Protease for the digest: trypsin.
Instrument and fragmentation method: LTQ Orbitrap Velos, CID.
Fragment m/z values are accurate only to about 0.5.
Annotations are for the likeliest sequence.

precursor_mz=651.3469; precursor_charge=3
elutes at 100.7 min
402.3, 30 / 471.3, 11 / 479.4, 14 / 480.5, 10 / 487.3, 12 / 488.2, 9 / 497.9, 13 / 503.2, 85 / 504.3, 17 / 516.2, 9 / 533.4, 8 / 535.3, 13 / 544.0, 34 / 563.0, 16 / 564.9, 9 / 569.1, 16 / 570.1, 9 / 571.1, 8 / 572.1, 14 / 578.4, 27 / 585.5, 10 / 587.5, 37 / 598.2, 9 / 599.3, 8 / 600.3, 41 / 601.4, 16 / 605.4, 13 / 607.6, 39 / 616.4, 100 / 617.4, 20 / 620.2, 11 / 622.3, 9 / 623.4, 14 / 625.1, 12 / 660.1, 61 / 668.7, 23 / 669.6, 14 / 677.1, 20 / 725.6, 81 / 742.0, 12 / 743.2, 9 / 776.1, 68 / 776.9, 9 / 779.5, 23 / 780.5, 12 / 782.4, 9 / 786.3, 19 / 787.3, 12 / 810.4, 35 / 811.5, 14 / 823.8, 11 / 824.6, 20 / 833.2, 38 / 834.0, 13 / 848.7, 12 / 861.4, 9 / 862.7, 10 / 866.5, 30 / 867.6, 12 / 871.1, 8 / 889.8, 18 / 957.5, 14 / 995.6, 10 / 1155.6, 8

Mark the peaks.
402.3 y3 +NLR, 503.2 y4 +T, 616.4 y5 +I, 779.5 y6 +Y, 866.5 y7 +S, 995.6 y8 +E, 677.1 y11(2+) +PLF, 471.3 b4, 600.3 b5 +E, 810.4 b7 +PL, 957.5 b8 +F, 479.4 b8(2+), 544.0 b9(2+) +E, 587.5 b10(2+) +S, 725.6 b12(2+) +YI, 776.1 b13(2+) +T, 833.2 b14(2+) +N, 1155.6 b10-H2O, 660.1 b11-H2O(2+), 504.3 y4+i, 601.4 b5+i, 617.4 y5+i, 780.5 y6+i, 811.5 b7+i, 867.6 y7+i

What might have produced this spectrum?
RSNLEPLFESYITNLR (confidence 99%)

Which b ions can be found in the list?
b4, b5, b7, b8, b9, b10, b12, b13 and b14.

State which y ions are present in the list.
y3, y4, y5, y6, y7, y8 and y11.

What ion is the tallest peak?
It is y5 at m/z 616.4: the last 5 residues (ITNLR), charge 1+.